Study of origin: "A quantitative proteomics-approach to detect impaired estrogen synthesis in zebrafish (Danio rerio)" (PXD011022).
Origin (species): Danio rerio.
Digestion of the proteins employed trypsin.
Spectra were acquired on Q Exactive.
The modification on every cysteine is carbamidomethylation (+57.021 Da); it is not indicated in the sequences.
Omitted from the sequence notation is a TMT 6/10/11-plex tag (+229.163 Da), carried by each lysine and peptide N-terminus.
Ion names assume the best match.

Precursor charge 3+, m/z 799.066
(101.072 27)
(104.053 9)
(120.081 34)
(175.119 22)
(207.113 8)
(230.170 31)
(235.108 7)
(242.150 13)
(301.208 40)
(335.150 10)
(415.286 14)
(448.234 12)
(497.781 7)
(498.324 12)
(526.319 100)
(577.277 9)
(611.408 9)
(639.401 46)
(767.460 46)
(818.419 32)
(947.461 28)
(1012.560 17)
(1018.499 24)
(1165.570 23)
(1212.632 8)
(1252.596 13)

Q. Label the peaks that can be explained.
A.
y1	175.119
y2	335.150
y3	448.234
y4	577.277
y6	818.419
y7	947.461
y8	1018.499
y9	1165.570
y10	1252.596
b1	301.208
b3	526.319
b4	639.401
b5	767.460
b8	1012.560
b10-H2O	1212.632
a3	498.324
a4	611.408
int SF-CO	207.113
int SF	235.108
int QL	242.150
Imm-Q	101.072
Imm-M	104.053
Imm-F	120.081
whole tag	230.170

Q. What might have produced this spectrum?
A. {"APQLQTSGMSFAELQELCR": "near certain, 99%"}

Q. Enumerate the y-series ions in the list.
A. y1, y2, y3, y4, y6, y7, y8, y9 and y10.

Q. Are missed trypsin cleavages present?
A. No missed cleavages.